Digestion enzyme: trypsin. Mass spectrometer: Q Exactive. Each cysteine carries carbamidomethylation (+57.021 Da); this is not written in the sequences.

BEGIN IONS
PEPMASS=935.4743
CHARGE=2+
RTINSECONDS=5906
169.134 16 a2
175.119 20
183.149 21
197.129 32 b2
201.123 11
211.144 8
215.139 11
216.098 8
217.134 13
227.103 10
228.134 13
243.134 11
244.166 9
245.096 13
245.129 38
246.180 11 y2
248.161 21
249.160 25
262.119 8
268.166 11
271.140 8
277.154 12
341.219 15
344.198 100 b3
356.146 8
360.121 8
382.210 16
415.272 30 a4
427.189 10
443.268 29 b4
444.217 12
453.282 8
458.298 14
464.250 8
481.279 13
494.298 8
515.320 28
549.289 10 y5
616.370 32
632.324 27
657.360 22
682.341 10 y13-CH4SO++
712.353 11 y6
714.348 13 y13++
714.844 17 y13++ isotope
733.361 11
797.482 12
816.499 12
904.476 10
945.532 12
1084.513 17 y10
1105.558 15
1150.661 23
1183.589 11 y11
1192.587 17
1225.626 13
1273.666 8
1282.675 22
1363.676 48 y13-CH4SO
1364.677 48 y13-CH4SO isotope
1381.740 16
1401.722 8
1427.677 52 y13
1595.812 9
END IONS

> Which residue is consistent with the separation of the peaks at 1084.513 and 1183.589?
The spacing comes out at 99.076. That corresponds to valine (V), residue mass 99.068.

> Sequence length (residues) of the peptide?
17 residues.

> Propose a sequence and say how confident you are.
{"VPFVPM[Oxidation]VGSEVYSSEVK": "99%"}

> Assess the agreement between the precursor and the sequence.
Using the theoretical m/z of 935.4688, one obtains an error of +5.9 ppm.

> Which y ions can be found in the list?
y2, y5, y6, y10, y11 and y13.

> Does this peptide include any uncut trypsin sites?
No missed sites.

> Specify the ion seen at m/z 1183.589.
The ion observed at m/z 1183.589 is y11. It represents the last 11 residues (VGSEVYSSEVK), charge 1+.